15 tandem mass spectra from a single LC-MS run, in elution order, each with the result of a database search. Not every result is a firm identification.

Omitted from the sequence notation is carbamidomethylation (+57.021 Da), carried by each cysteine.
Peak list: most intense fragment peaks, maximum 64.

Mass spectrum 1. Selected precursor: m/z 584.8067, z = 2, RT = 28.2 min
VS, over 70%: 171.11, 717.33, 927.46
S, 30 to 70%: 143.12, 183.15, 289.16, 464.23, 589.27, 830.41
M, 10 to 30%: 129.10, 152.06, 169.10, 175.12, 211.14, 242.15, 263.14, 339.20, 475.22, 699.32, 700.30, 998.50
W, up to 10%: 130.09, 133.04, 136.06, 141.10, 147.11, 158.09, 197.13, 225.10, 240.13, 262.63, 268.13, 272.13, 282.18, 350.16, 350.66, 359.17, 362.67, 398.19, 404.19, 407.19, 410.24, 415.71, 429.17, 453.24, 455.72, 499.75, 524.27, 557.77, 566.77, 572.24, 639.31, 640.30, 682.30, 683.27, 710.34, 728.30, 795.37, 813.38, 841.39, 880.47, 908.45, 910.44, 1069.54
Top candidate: VAAPIQNADNR
Posterior probability: 99%
Could also be: nothing close
Assigned peaks:
y1 175.12
y2 289.16
y3 404.19
y4 475.22
y5 589.27
y6 717.33
y6++ 359.17
y7 830.41
y7++ 415.71
y8 927.46
y8++ 464.23
y9 998.50
y9++ 499.75
y10 1069.54
b2 171.11
b3 242.15
b4 339.20
y1-NH3 158.09
y2-NH3 272.13
y5-NH3 572.24
y6-H2O 699.32
y6-NH3 700.30
y6-H2O++ 350.16
y7-NH3 813.38
y7-NH3++ 407.19
y8-NH3 910.44
y8-NH3++ 455.72
a2 143.12
int. AP-CO 141.10
int. AP 169.10
int. PI-CO 183.15
int. PI 211.14
int. AAP 240.13
int. API 282.18
int. APIQ 410.24
int. QNAD 429.17
int. PIQN 453.24
int. PIQNAD 639.31

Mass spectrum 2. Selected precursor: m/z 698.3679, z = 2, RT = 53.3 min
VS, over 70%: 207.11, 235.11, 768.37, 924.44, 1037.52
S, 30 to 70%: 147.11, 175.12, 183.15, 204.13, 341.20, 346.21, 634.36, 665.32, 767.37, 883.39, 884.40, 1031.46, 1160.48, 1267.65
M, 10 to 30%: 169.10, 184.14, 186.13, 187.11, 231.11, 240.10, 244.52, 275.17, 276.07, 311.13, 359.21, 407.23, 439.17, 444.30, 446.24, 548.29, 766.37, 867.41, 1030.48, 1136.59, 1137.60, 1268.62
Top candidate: KMVIGTTGFDAAGK
Posterior probability: 99%
Could also be: nothing close
Assigned peaks:
y1 147.11
y2 204.13
y3 275.17
y4 346.21
y7 665.32
y8 766.37
y9 867.41
y10 924.44
y11 1037.52
y12 1136.59
y13 1267.65
b3 359.21
y2-NH3 187.11
b3-H2O 341.20

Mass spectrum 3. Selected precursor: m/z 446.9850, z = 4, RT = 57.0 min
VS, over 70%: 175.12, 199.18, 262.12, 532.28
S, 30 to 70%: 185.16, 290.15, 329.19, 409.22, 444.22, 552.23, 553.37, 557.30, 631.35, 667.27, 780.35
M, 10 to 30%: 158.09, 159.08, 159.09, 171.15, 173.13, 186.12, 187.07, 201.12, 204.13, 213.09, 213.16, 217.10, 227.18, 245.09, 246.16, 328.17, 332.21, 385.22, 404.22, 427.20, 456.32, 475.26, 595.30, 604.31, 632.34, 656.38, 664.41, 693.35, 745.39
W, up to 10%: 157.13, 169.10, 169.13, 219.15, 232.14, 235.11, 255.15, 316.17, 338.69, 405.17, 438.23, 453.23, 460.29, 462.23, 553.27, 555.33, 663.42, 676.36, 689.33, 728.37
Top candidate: RHPWVYATGIAATEGR
Posterior probability: 90%
Could also be: nothing close
Assigned peaks:
y1 175.12
y2 232.14
y4 462.23
y6 604.31
y9++ 438.23
b5 676.36
b5++ 338.69
y1-NH3 158.09
y4-H2O 444.22
y13-NH3++ 689.33
imm. W 159.09

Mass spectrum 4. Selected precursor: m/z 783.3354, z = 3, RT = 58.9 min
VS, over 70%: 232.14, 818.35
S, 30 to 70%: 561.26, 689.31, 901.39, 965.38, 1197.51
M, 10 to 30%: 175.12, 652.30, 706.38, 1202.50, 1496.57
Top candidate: LGEVHDGAATMDWM[+15.9949]EQEQER
Posterior probability: 45%
Could also be: IGEVHDGAATMDWM[+15.9949]EQEQER (prob. 45%)
Mass alone cannot separate the I and L versions.
Assigned peaks, taking the likeliest candidate:
y1 175.12
y4 561.26
y5 689.31
y6 818.35
y7 965.38
b12 1197.51
y7-CH4SO 901.39
y9-CH4SO 1202.50

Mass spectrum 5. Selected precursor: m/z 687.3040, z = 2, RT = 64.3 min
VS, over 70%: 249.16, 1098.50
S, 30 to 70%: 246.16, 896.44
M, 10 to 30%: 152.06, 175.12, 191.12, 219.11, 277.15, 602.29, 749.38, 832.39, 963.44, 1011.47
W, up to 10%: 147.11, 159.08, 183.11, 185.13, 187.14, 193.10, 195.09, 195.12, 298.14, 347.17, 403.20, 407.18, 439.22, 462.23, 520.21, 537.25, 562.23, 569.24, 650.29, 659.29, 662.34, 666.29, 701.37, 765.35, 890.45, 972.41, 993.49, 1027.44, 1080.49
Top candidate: AFQMMVEAGSM[+15.9949]R
Posterior probability: 90%
Could also be: nothing close
Assigned peaks:
y1 175.12
y5 537.25
y6 666.29
y7 765.35
y9 1027.44
b2 219.11
b3 347.17
y6-CH4SO 602.29
y9-CH4SO 963.44
y10-H2O++ 569.24
a2 191.12
Apparently also in the isolation window: YISDFSTVTDAR/2 at m/z 687.83, with y2 246.16, b2 277.15, y4 462.23, y6 662.34, y7 749.38, y10 1098.50

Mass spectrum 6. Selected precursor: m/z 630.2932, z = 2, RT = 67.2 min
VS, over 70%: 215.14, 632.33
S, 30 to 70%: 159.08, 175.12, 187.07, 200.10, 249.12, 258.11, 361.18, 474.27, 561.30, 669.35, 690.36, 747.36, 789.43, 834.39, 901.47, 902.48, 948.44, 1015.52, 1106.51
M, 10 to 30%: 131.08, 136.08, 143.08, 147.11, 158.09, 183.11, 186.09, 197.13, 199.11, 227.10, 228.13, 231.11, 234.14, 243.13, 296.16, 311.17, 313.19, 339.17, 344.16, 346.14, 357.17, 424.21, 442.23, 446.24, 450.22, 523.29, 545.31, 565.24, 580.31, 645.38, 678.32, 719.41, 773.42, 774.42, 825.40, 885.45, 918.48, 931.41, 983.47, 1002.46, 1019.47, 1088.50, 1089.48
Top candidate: EFSAFIDSESK
Posterior probability: 90%
Could also be: nothing close
Assigned peaks:
y1 147.11
y2 234.14
y4 450.22
y5 565.24
y6 678.32
y7 825.40
y9 983.47
b3-H2O 346.14
a2 249.12
Apparently also in the isolation window: EIAQVGAISANSDASIGER/3 at m/z 629.98, with y1 175.12, b2 243.13, y3 361.18, b4 442.23, y4 474.27, y5 561.30, y6 632.33, y7 747.36, y8 834.39, y9 948.44, y10 1019.47, y11 1106.51

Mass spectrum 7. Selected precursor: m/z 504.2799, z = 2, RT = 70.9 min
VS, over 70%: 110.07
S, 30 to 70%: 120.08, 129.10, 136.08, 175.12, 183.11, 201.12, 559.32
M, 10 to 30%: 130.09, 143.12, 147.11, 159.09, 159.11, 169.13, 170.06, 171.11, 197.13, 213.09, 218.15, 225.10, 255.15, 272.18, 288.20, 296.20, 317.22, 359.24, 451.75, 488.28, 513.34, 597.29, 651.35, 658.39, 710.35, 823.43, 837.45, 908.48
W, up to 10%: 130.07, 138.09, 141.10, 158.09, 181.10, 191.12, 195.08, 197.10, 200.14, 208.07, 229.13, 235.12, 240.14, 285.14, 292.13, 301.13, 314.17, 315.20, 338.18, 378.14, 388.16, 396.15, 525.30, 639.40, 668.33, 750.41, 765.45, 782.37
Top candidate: VASVFESLR
Posterior probability: 99%
Could also be: nothing close
Assigned peaks:
y1 175.12
y2 288.20
y5 651.35
y6 750.41
y7 837.45
y8 908.48
b2 171.11
y1-NH3 158.09
b3-H2O 240.14
a2 143.12
imm. F 120.08

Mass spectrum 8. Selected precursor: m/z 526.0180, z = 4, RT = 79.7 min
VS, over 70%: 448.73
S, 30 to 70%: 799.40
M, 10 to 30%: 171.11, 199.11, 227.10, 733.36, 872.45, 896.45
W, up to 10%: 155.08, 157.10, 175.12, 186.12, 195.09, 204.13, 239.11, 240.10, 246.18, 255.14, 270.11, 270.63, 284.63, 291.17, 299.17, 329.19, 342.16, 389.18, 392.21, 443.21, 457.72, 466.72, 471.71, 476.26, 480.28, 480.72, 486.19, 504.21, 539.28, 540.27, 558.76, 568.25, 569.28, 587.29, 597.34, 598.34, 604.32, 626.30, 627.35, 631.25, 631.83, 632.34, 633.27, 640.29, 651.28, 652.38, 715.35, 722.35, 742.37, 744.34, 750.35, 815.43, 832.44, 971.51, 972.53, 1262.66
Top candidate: AVPEFGHTPGHVGYLFTSGK
Posterior probability: 90%
Could also be: nothing close
Assigned peaks:
y2 204.13
y3 291.17
y4 392.21
y5 539.28
y7 815.43
y8 872.45
y12 1262.66
y12++ 631.83
b2 171.11
y2-H2O 186.12
y14-NH3++ 742.37
Apparently also in the isolation window: MDQQQLVEQFGPR/3 at m/z 525.92, with y1 175.12, y3 329.19, y4 476.26, y5 604.32, b5 631.25, y6 733.36, b6 744.34, y7 832.44

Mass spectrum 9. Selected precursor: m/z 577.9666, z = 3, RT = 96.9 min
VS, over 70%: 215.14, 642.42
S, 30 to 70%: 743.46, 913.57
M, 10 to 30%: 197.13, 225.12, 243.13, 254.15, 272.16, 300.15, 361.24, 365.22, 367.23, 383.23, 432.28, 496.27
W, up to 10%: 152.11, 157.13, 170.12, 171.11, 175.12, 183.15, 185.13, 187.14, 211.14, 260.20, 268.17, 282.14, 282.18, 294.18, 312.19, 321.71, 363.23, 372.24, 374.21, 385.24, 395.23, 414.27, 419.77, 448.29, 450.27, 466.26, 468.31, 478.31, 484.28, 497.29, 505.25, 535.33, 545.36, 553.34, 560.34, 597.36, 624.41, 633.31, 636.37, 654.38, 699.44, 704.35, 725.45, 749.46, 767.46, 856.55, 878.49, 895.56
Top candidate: LAIGQPYDGLAQMAQR
Posterior probability: 90%
Could also be: nothing close
Assigned peaks:
y1 175.12
y3 374.21
y4 505.25
y5 633.31
y6 704.35
b2 185.13
b5-NH3 466.26
a2 157.13
Apparently also in the isolation window: ELGLTPLATIK/2 at m/z 578.35, with b2 243.13, y2 260.20, b3 300.15, y3 361.24, y4 432.28, y5 545.36, y6 642.42, y7 743.46, y8 856.55, y9 913.57

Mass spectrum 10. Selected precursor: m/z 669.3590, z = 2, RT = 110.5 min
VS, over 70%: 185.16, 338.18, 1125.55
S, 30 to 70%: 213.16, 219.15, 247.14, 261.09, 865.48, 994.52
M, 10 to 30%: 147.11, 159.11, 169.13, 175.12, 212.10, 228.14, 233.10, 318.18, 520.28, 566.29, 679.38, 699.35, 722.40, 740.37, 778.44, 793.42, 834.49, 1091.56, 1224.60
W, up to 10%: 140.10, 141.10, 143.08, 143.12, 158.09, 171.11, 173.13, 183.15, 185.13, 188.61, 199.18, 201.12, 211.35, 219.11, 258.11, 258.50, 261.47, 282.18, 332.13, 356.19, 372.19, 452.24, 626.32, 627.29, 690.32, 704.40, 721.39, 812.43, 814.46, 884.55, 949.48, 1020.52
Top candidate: LVMESVLLDYR
Posterior probability: 99%
Could also be: nothing close
Assigned peaks:
y1 175.12
y2 338.18
y4 566.29
y5 679.38
y6 778.44
y7 865.48
y8 994.52
y9 1125.55
b2 213.16
y1-NH3 158.09
a2 185.16
int. ME-CO 233.10
int. ME 261.09

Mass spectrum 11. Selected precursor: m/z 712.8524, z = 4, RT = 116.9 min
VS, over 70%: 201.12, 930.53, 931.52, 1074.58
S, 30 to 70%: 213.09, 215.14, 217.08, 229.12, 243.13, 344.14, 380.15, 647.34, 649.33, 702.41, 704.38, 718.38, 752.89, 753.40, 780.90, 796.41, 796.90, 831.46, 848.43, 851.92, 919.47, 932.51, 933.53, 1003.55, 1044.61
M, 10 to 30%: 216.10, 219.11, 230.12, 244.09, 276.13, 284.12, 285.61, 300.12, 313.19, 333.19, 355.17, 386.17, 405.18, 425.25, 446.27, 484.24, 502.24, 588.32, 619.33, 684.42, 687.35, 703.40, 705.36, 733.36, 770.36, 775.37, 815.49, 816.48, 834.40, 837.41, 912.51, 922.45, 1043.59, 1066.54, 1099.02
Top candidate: LEFQGAEPAWQSPDAFAATIASEQKR
Posterior probability: 90%
Could also be: nothing close
Assigned peaks:
y5 647.34
y6 718.38
y7 831.46
y8 932.51
y9 1003.55
y10 1074.58
y13++ 704.38
y14++ 752.89
y15++ 796.41
b2 243.13
b7 775.37
y16-NH3++ 851.92
a2 215.14
int. PDA 284.12
int. SPD 300.12
int. EFQ 405.18

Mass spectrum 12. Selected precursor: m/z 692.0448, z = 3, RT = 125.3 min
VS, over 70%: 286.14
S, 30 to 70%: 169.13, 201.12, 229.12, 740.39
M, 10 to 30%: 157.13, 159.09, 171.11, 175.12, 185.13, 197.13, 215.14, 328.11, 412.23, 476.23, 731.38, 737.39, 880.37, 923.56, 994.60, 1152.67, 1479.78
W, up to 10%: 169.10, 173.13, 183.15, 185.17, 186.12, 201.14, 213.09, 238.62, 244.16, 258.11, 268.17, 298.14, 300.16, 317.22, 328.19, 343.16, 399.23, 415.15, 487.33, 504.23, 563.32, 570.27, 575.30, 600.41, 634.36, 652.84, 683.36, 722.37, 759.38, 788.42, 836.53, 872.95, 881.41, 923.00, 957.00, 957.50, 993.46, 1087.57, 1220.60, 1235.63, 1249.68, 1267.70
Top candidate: DLGLPVPDDSAASHVIGLGLK
Posterior probability: 99%
Could also be: nothing close
Assigned peaks:
y3 317.22
y5++ 244.16
y6 600.41
y8 836.53
y9 923.56
y10 994.60
y12 1152.67
y13 1267.70
y13++ 634.36
y15 1479.78
y15++ 740.39
b2 229.12
b3 286.14
b4 399.23
y13-H2O 1249.68
y14-NH3++ 683.36
y15-H2O++ 731.38
a2 201.12
int. PV-CO 169.13
int. LG 171.11
int. PV 197.13
int. PD 213.09
int. GLP 268.17
int. PDD 328.11
int. PDDS 415.15

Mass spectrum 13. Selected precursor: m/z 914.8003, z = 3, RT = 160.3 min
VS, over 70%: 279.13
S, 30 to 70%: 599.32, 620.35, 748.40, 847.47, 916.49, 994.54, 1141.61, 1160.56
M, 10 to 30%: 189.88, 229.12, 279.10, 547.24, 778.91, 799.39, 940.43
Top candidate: WGVPHIYANTLYDAFFVQGFVAAR
Posterior probability: 60%
Could also be: anything else (prob. 40%)
Assigned peaks:
y6 620.35
y7 748.40
y8 847.47
y9 994.54
y10 1141.61

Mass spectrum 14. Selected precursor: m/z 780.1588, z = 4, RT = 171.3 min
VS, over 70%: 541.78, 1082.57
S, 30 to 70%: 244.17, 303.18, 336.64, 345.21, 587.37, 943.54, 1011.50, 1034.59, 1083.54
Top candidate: M[+15.9949]TTFRTISKLTLIGVTLAAFGGCADMTPK
Posterior probability: 60%
Could also be: anything else (prob. 40%)
Assigned peaks:
y2 244.17
y3 345.21
b9 1082.57
b9++ 541.78

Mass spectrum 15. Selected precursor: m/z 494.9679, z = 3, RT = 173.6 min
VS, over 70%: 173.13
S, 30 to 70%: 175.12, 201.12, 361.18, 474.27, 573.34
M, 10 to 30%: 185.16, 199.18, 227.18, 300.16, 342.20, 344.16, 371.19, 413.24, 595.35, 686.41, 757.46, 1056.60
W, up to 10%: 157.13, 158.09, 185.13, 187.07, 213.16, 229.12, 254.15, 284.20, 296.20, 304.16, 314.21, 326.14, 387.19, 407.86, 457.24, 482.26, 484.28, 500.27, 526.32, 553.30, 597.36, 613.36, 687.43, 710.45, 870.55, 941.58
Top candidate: SILIDALALVLGER
Posterior probability: 99%
Could also be: nothing close
Assigned peaks:
y1 175.12
y2 304.16
y3 361.18
y4 474.27
y5 573.34
y6 686.41
y7 757.46
y8 870.55
y9 941.58
y10 1056.60
b2 201.12
b3 314.21
b6 613.36
y1-NH3 158.09
y3-NH3 344.16
y4-NH3 457.24
b3-H2O 296.20
b6-H2O 595.35
a2 173.13
int. AL-CO 157.13
int. AL 185.13
int. LV-CO 185.16
int. DA 187.07
int. IL-CO 199.18
int. LV 213.16
int. IL 227.18
int. ID 229.12
int. ALV 284.20
int. IDA 300.16
int. LID 342.20
int. DALA 371.19
int. LIDA 413.24

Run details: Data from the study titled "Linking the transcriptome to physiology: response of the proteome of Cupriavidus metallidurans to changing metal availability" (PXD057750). In terms of species, the sample is from Cupriavidus metallidurans CH34. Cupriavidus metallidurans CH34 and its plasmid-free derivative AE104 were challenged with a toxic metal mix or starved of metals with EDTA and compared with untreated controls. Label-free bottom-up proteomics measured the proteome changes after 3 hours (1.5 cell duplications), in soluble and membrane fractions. Sample conditions: medium: Tris-buffered mineral salt medium with sodium gluconate. Protein digestion was performed with trypsin. Spectra were recorded on Orbitrap Exploris 480 using HCD fragmentation.